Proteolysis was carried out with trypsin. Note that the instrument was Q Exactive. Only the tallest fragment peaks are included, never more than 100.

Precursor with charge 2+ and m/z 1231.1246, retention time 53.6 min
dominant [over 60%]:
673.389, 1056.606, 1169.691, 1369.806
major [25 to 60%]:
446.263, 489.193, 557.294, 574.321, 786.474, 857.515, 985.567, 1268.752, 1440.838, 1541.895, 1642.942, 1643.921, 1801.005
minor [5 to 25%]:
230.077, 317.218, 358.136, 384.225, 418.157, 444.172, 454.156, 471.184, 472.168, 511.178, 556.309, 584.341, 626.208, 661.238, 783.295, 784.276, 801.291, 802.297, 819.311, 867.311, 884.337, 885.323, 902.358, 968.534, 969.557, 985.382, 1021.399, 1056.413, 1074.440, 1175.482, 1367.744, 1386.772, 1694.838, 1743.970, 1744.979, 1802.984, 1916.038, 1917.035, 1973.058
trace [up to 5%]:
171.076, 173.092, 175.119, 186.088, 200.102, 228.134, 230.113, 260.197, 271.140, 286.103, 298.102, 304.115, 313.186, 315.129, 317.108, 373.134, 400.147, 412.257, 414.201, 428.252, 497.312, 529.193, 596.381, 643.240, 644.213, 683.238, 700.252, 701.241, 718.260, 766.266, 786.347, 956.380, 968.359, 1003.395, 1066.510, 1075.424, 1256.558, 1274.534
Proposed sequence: TSDNAGDGTTTATVLAQAIVQEGLK
Estimated confidence: very strong, 99%
Mods: none | Molecular formula: C102H173N29O41 | Precursor error: +0.1 ppm | Bonds covered: 21 of 24 | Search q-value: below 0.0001 | Residues the ladder does not order: T1-D3, L24-K25
Ions assigned:
260.197  y2
317.218  y3
446.263  y4
574.321  y5
673.389  y6
786.474  y7
857.515  y8
985.567  y9
1056.606  y10
1169.691  y11
1268.752  y12
1369.806  y13
1440.838  y14
1541.895  y15
1642.942  y16
1743.970  y17
1801.005  y18
1916.038  y19
1973.058  y20
304.115  b3
418.157  b4
489.193  b5
661.238  b7
718.260  b8
819.311  b9
1021.399  b11
428.252  y4-H2O
556.309  y5-H2O
557.294  y5-NH3
968.534  y9-NH3
171.076  b2-H2O
286.103  b3-H2O
400.147  b4-H2O
471.184  b5-H2O
472.168  b5-NH3
529.193  b6-NH3
643.240  b7-H2O
644.213  b7-NH3
700.252  b8-H2O
701.241  b8-NH3
902.358  b10-H2O
1003.395  b11-H2O
1074.440  b12-H2O
1075.424  b12-NH3
1175.482  b13-H2O
173.092  int TA
186.088  int NA
200.102  int AQ
228.134  int VQ
230.077  int DN
271.140  int AQA
313.186  int LAQ
315.129  int QEG
317.108  int SDN
358.136  int DNAG
384.225  int LAQA
412.257  int VLAQ
414.201  int VQEG
1917.035  y19 13C